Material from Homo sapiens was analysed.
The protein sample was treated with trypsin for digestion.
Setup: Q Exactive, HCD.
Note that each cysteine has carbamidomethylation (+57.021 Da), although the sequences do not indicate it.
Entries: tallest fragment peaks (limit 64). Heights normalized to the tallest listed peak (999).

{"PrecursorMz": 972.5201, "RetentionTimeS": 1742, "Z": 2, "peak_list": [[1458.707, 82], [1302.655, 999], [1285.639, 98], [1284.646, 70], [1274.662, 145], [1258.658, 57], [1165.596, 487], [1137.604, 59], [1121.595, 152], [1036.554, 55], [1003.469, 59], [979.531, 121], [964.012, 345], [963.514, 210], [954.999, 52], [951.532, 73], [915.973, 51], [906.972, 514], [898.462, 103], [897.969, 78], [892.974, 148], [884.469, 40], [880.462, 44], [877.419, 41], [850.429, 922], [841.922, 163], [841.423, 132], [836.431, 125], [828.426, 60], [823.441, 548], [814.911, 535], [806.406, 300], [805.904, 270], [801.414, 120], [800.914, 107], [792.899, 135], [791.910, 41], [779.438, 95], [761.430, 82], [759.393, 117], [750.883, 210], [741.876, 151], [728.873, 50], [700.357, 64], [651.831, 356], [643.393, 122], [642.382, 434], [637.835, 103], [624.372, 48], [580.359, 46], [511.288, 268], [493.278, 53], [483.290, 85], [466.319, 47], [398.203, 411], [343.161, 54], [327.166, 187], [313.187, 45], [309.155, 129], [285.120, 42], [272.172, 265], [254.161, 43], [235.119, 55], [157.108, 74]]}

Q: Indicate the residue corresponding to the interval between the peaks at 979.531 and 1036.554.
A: With a residue mass of 57.021, glycine (G) matches the gap of 57.023.

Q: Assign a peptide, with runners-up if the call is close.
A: RPVINAGDGVGEHPTQALL (0.99)

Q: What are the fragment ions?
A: 235.119 is int HP; 254.161 is b2; 309.155 is int PTQ-H2O; 313.187 is int QAL; 327.166 is int PTQ; 343.161 is int GVGE; 398.203 is int PTQA; 466.319 is b4; 511.288 is int PTQAL; 580.359 is b5; 624.372 is y6-H2O; 642.382 is y6; 651.831 is b13 2+; 700.357 is b14 2+; 741.876 is b15-H2O 2+; 750.883 is b15 2+; 761.430 is y7-H2O; 779.438 is y7; 805.904 is b16-H2O 2+; 806.406 is b16-H2O 2+ isotope; 814.911 is b16 2+; 823.441 is b8; 841.423 is b17-H2O 2+; 841.922 is b17-NH3 2+; 850.429 is b17 2+; 880.462 is b9; 897.969 is b18-H2O 2+; 898.462 is b18-NH3 2+; 906.972 is b18 2+; 951.532 is a10; 963.514 is precursor-H2O 2+; 964.012 is precursor-NH3 2+; 979.531 is b10; 1036.554 is b11; 1121.595 is y11; 1137.604 is a12; 1165.596 is b12; 1274.662 is a13; 1284.646 is b13-H2O; 1285.639 is b13-NH3; 1302.655 is b13